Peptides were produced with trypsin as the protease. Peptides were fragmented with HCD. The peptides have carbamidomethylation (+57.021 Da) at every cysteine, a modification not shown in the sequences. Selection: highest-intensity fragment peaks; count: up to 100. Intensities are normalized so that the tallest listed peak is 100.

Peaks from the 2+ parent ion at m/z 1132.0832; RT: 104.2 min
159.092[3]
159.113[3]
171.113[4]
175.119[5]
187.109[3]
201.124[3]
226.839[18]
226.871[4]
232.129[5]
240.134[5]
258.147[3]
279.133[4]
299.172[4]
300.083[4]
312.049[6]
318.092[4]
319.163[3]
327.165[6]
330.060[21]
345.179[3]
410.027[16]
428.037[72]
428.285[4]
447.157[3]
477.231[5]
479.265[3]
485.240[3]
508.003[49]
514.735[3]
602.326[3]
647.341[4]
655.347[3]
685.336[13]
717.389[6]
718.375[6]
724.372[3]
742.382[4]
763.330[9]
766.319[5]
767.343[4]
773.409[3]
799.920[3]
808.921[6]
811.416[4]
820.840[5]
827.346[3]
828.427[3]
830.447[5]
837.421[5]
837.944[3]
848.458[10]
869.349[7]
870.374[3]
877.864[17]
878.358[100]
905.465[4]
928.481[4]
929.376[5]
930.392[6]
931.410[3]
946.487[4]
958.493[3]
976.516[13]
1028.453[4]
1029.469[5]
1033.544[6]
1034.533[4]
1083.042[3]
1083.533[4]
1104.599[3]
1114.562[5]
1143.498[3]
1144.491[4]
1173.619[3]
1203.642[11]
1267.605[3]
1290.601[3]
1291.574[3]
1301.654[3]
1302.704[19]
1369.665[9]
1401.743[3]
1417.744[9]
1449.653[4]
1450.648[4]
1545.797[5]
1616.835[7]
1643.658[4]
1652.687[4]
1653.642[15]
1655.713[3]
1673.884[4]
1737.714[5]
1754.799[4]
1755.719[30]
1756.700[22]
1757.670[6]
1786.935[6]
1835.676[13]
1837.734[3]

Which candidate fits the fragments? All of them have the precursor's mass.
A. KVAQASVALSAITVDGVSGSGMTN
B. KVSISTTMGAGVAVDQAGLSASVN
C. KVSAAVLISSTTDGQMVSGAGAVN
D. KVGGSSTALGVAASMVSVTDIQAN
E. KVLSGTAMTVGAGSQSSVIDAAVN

KVSISTTMGAGVAVDQAGLSASVN, listed as B.

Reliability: 0.99
Labelled peaks:
y2: 232.129
y3: 319.163
b4: 428.285
y5: 477.231
b13(2+): 602.326
y7: 647.341
y8: 718.375
b16(2+): 773.409
b17-18(2+): 799.920
b17(2+): 808.921
y9-18: 828.427
b8-18: 830.447
b18(2+): 837.421
b8: 848.458
b9: 905.465
b20-18(2+): 928.481
b10-18: 958.493
b10: 976.516
b11: 1033.544
b13: 1203.642
b14: 1302.704
b15: 1417.744
b16: 1545.797
b17: 1616.835
b18: 1673.884
b19: 1786.935